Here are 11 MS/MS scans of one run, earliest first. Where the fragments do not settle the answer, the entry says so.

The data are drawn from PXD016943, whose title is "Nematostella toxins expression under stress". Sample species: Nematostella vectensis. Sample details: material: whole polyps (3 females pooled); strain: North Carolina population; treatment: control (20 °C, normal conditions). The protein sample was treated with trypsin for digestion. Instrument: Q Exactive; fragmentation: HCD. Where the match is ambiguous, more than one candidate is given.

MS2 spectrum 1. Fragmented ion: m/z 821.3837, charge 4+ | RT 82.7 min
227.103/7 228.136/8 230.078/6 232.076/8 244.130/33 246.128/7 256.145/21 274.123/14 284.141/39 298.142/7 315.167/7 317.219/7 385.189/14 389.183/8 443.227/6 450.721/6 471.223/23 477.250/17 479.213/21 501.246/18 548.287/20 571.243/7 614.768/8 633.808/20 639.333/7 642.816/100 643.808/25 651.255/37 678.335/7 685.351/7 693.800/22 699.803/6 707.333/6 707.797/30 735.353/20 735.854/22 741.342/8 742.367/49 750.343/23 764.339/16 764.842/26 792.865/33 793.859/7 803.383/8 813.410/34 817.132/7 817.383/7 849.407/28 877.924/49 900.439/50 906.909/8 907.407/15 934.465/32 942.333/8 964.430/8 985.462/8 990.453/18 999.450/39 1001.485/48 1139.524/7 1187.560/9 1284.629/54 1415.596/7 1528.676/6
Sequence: DATGNC(cam)HADKAC(cam)IIGLDGGAPWTSAGHAC(cam)AVK selected as M+1
Probability: 99%
Matched peaks: internal-DGG at 230.078; internal-AC(cam) at 232.076; internal-DK at 244.130; internal-C(cam)I-CO at 246.128; internal-PW-CO at 256.145; internal-C(cam)I at 274.123; internal-PW at 284.141; internal-ADK at 315.167; y3 at 317.219; internal-PWT at 385.189; y9++ at 450.721; y4 at 477.250; y10++ at 501.246; y5 at 548.287; b11++ at 571.243; y12-H2O++ at 633.808; y12++ at 642.816; b12++ at 651.255; y13++ at 678.335; y6 at 685.351; b13++ at 707.797; y15++ at 735.353; y15++ iso1 at 735.854; y7 at 742.367; b14++ at 764.339; b14++ iso1 at 764.842; y16++ at 792.865; y8 at 813.410; b16++ at 849.407; y18++ at 877.924; y9 at 900.439; b17++ at 906.909; b17++ iso1 at 907.407; y19++ at 934.465; b9 at 942.333; b20-H2O++ at 990.453; b20++ at 999.450; y10 at 1001.485; y11 at 1187.560; y12 at 1284.629

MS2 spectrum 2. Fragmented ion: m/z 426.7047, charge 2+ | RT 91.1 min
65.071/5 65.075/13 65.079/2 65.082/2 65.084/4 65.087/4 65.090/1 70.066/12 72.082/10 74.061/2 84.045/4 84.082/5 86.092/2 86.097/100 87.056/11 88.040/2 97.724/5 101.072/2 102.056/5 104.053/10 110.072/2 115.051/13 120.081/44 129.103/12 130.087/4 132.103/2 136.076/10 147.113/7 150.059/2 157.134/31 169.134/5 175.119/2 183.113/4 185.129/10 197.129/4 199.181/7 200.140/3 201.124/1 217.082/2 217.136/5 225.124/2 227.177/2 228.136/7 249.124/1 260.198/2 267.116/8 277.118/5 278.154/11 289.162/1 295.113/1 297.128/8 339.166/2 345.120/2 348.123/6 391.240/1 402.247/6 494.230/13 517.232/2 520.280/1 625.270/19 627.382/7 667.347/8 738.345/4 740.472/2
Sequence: none found

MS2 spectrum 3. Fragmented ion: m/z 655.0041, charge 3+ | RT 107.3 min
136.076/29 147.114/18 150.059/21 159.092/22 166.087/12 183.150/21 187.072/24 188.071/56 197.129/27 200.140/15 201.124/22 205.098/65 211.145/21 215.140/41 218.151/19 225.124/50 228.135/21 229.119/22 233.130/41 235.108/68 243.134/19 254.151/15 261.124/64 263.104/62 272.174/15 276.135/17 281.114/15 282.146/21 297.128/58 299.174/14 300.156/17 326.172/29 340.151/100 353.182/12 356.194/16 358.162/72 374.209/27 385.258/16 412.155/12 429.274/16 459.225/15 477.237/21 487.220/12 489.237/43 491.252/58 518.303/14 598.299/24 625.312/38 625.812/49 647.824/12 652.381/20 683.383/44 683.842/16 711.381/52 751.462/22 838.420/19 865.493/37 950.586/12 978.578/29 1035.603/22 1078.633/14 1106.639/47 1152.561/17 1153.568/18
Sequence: GRPGETLPPFDFDALEAK selected as M+3
Probability: 70%
Matched peaks: y1 at 147.114; y2-H2O at 200.140; y2-NH3 at 201.124; y2 at 218.151; b7++ at 356.194; b6 at 598.299; y11++ at 625.312; y11++ iso1 at 625.812; a7 at 683.383; b7 at 711.381; y10 at 1152.561; y10 iso1 at 1153.568

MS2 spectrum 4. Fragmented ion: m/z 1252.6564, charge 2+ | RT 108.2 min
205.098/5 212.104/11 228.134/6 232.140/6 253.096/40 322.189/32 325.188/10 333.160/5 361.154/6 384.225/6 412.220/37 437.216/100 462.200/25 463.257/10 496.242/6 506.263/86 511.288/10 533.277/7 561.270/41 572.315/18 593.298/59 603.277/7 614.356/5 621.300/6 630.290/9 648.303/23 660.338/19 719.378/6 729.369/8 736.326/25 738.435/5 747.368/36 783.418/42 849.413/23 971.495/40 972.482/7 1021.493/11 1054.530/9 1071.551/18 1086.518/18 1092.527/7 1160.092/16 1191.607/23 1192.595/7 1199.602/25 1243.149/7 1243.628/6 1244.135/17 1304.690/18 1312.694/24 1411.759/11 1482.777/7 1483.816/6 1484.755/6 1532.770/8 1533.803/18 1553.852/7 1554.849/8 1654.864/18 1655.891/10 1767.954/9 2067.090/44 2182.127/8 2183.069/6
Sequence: IAHDPSDITAAVILDSTPNPGSVGR selected as M+1
Probability: 99%
Matched peaks: internal-PN at 212.104; y2 at 232.140; internal-HD at 253.096; b3 at 322.189; b4 at 437.216; y6 at 572.315; b6-H2O at 603.277; b6 at 621.300; b7 at 736.326; y8 at 783.418; b8 at 849.413; y10 at 971.495; b10 at 1021.493; y11 at 1086.518; b11 at 1092.527; y23++ at 1160.092; b12 at 1191.607; y12 at 1199.602; precursor-H2O++ at 1243.149; precursor-NH3++ at 1243.628; precursor-NH3++ iso1 at 1244.135; b13 at 1304.690; y13 at 1312.694; y14 at 1411.759; y15 at 1482.777; b15 at 1532.770; y16 at 1553.852; y16 iso1 at 1554.849; y17 at 1654.864; y18 at 1767.954; y21 at 2067.090; y22 at 2182.127

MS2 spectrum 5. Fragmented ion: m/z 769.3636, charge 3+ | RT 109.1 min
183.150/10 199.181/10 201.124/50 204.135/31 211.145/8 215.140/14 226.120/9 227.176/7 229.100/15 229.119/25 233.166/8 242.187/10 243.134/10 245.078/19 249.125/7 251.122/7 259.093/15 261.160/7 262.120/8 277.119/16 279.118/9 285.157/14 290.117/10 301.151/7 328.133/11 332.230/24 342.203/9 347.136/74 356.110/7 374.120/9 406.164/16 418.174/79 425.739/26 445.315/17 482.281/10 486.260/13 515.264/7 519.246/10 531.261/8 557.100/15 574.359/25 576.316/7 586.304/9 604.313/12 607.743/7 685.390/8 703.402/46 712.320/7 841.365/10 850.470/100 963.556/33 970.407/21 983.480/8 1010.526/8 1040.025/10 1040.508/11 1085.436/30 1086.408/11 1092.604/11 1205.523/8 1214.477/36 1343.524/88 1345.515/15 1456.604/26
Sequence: C(pyrocam)LANNREEDEEIFEELKGK
Probability: 70%
Matched peaks: y2 at 204.135; internal-EI-CO at 215.140; a2 at 229.100; internal-IF-CO at 233.166; internal-LK at 242.187; internal-EI at 243.134; internal-ED at 245.078; internal-FE-CO at 249.125; internal-EE at 259.093; internal-IF at 261.160; internal-FE at 277.119; b3 at 328.133; y3 at 332.230; internal-EED-H2O at 356.110; internal-EED at 374.120; internal-FEE at 406.164; y7++ at 425.739; y4 at 445.315; y8++ at 482.281; internal-EEIF at 519.246; y5 at 574.359; b10++ at 607.743; y6-H2O at 685.390; y6 at 703.402; b6 at 712.320; b7 at 841.365; y7 at 850.470; y8 at 963.556; b8 at 970.407; b9 at 1085.436; y9 at 1092.604; b10 at 1214.477; b11 at 1343.524; b12 at 1456.604

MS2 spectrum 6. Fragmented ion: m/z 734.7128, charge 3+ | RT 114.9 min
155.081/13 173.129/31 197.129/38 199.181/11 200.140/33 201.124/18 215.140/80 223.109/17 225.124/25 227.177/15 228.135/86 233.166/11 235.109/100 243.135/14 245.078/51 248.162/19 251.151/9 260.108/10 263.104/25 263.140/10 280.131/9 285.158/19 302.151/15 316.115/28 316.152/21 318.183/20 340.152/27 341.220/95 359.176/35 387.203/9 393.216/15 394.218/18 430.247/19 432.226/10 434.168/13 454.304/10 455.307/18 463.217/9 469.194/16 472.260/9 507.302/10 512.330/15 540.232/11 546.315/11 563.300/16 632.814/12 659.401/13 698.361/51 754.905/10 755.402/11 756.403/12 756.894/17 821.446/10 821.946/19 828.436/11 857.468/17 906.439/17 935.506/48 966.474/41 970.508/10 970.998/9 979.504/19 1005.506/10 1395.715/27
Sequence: ELDEAIQN(deam)THLPAFMGALTK selected as M+2
Probability: 50%
Alternatives: ELDEAIQ(deam)NTHLPAFMGALTK selected as M+2, probability 15%; ELDEAIQNTHLPAFMGALTK selected as M+3, probability 10%
Matched peaks for the first candidate: a2 at 215.140; b2-H2O at 225.124; b2 at 243.135; y2 at 248.162; internal-MGA at 260.108; internal-DEA at 316.115; b3-H2O at 340.152; b4-H2O at 469.194; b5-H2O at 540.232; y14-H2O++ at 756.403; y14-NH3++ at 756.894; y8-NH3 at 821.446; y15++ at 821.946; y16++ at 857.468; y9 at 935.506; y18-H2O++ at 970.508; y18-NH3++ at 970.998; y18++ at 979.504

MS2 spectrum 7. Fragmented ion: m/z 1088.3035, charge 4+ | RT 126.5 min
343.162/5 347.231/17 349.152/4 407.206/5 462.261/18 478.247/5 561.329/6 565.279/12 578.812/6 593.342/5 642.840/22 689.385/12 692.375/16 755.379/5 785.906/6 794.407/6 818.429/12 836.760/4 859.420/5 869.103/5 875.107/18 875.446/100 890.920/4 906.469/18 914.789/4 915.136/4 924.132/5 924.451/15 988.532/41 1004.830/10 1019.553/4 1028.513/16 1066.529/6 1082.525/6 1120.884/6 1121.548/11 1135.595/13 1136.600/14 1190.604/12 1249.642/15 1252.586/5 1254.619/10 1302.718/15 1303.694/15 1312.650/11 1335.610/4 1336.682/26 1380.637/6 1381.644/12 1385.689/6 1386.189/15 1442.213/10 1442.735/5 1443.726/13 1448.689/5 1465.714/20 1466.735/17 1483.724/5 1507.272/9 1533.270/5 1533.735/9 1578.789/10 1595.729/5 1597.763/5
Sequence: EINHALLDLHQVADTNRDPQVQDFLESNFLGEQVDSIK selected as M+2
Probability: 95%
Matched peaks: internal-VQD at 343.162; y3 at 347.231; internal-SNF at 349.152; y4 at 462.261; y5 at 561.329; b5 at 565.279; b10++ at 578.812; b11++ at 642.840; y6 at 689.385; b12++ at 692.375; y7 at 818.429; b22+++ at 836.760; b23+++ at 875.107; y8 at 875.446; b8 at 906.469; b24+++ at 924.132; y9 at 988.532; b26+++ at 1004.830; b9 at 1019.553; b18++ at 1028.513; b29+++ at 1120.884; y10 at 1135.595; y10 iso1 at 1136.600; b21++ at 1190.604; y11 at 1249.642; b22++ at 1254.619; y12 at 1336.682; y24-NH3++ at 1381.644; b24++ at 1385.689; b24++ iso1 at 1386.189; b25++ at 1442.213; y13-NH3 at 1448.689; y13 at 1465.714; y14 at 1578.789

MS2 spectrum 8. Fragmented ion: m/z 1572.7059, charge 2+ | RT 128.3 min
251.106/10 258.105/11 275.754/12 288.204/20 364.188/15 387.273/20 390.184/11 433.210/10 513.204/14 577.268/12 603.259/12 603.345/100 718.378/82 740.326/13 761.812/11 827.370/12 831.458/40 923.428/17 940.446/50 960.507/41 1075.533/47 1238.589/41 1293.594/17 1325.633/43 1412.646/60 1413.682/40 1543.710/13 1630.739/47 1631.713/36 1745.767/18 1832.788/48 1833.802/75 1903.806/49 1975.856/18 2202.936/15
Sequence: SIYSFDNLNNAASDSMSSYDELDSEVIR selected as M+2
Probability: 95%
Matched peaks: internal-YS at 251.106; y2 at 288.204; b3 at 364.188; y3 at 387.273; b4-H2O at 433.210; internal-YSFD at 513.204; y5 at 603.345; y6 at 718.378; b7 at 827.370; y7 at 831.458; b8-NH3 at 923.428; b8 at 940.446; y8 at 960.507; y9 at 1075.533; y10 at 1238.589; b12-NH3 at 1293.594; y11 at 1325.633; y12 at 1412.646; y13 at 1543.710; y14 at 1630.739; y15 at 1745.767; y16 at 1832.788; y16 iso1 at 1833.802; y17 at 1903.806; y20 at 2202.936

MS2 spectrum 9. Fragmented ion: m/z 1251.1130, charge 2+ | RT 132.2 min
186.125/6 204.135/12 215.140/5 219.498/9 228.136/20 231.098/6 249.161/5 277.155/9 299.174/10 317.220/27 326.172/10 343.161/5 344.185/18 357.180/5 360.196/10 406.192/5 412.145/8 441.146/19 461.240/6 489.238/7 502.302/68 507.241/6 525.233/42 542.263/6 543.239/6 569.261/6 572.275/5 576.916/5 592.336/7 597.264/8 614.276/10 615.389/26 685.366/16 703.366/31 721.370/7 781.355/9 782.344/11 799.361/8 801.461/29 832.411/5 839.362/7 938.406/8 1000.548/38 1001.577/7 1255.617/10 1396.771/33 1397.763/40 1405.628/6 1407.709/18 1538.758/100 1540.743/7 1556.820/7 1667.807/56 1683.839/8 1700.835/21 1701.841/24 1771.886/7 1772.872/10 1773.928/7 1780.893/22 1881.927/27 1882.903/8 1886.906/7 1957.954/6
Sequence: EGENLANAGSC(cam)PEAVAQWIGQLGK selected as M+2
Probability: 95%
Matched peaks: y2-H2O at 186.125; y2 at 204.135; internal-NL at 228.136; internal-NLA at 299.174; y3 at 317.220; internal-ENL at 357.180; b4-H2O at 412.145; y5 at 502.302; b5-H2O at 525.233; b5 at 543.239; b6 at 614.276; y6 at 615.389; b8-H2O at 781.355; b8-NH3 at 782.344; b8 at 799.361; y7 at 801.461; b9-NH3 at 839.362; y9 at 1000.548; y13 at 1396.771; y13 iso1 at 1397.763; y14-H2O at 1538.758; y14 at 1556.820; y16-NH3 at 1683.839; y16 at 1700.835; y16 iso1 at 1701.841; y17 at 1771.886

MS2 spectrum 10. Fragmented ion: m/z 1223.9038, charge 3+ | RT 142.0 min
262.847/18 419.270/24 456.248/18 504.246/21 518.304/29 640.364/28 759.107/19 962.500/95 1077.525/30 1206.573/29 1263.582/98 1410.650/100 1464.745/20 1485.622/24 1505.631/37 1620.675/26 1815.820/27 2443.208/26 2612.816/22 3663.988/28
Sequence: YKEMMDVVDNTNEFSLTGAIFGEDPTFIEEAR selected as M+1
Probability: 25%
Alternatives: YKEMMDVVDNTN(deam)EFSLTGAIFGEDPTFIEEAR, probability 15%; YKEMMDVVDN(deam)TNEFSLTGAIFGEDPTFIEEAR, probability 15%
Matched peaks for the first candidate: y4 at 504.246; y8 at 962.500; y9 at 1077.525; y10 at 1206.573; y11 at 1263.582; y12 at 1410.650

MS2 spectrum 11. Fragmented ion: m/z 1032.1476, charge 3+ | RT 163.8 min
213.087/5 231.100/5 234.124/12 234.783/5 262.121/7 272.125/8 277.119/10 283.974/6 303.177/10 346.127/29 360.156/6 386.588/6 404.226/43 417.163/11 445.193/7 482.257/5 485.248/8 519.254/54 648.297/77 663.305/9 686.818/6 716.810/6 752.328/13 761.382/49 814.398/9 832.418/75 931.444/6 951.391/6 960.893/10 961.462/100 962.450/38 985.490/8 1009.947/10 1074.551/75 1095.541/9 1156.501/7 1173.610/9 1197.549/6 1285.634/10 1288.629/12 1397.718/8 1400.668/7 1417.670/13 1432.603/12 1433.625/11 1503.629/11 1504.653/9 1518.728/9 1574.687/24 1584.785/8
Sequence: MATAADELHTDFEAATEDVIEALEDTQR selected as M+2
Probability: 99%
Matched peaks: internal-TE-H2O at 213.087; internal-TE at 231.100; internal-EAA at 272.125; internal-FE at 277.119; y2 at 303.177; internal-TED at 346.127; y3 at 404.226; internal-ATED at 417.163; internal-TEDV at 445.193; y4 at 519.254; y5 at 648.297; b13++ at 716.810; b14++ at 752.328; y6 at 761.382; y7-H2O at 814.398; y7 at 832.418; b18-H2O++ at 951.391; y8 at 961.462; b19++ at 1009.947; y9 at 1074.551; b11 at 1156.501; y10 at 1173.610; y11 at 1288.629; y12-NH3 at 1400.668; y12 at 1417.670; b13 at 1432.603; b14 at 1503.629; y13 at 1518.728; b15 at 1574.687